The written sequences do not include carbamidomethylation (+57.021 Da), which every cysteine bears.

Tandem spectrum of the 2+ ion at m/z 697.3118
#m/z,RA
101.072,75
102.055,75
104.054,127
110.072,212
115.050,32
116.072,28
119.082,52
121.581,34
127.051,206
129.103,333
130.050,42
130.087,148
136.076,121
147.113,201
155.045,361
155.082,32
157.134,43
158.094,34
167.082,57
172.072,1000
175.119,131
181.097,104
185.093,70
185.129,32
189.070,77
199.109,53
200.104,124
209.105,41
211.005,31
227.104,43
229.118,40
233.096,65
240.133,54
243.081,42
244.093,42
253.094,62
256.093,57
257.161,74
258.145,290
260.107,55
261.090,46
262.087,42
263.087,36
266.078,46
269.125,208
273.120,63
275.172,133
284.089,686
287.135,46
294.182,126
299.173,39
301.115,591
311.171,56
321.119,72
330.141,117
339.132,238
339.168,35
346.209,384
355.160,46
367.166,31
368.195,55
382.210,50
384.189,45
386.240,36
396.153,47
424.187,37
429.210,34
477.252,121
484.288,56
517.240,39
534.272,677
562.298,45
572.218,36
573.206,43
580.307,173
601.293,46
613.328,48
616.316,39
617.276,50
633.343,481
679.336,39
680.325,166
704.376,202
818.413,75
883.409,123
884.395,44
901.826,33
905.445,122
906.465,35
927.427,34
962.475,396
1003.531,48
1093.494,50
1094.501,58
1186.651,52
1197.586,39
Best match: GNEMGSNAVGMAQK
Estimated confidence: 0.99
Chemical formula: C54H92N18O21S2
Calculated mass: 1392.6126 Da
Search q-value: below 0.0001
Protein match: General stress response protein Whi2 (NCU10518, V5ILB6)
Protein's organism: Neurospora crassa
Residues the ladder does not order: G1-N2
Explained peaks:
ion	m/z
imm Q	101.072
imm E	102.055
imm M	104.054
y(1)-H2O	129.103
y(1)-NH3	130.087
y(1)	147.113
b(2)-NH3	155.045
b(2)	172.072
int. MG	189.070
int. AQ	200.104
int. EM-CO	233.096
int. EM-H2O	243.081
int. NE	244.093
y(2)-H2O	257.161
y(2)-NH3	258.145
int. GMA	260.107
int. EM	261.090
a(3)	273.120
y(2)	275.172
b(3)-NH3	284.089
b(3)	301.115
int. GSNA	330.141
y(3)	346.209
y(4)	477.252
y(5)-NH3	517.240
y(5)	534.272
y(6)-NH3	616.316
y(6)	633.343
y(7)	704.376
y(8)	818.413
y(9)	905.445
y(10)	962.475

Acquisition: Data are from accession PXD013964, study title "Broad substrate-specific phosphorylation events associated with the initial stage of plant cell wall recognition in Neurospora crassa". The sample was taken from Neurospora crassa. Sample conditions: strain: FGSC 2489; genotype: wild type; medium: Vogel's salts, pre-grown on 2% sucrose; treatment: cellobiose; dose: 0.5%; time: 2 minute. Enzyme: trypsin. The instrument used was Q Exactive.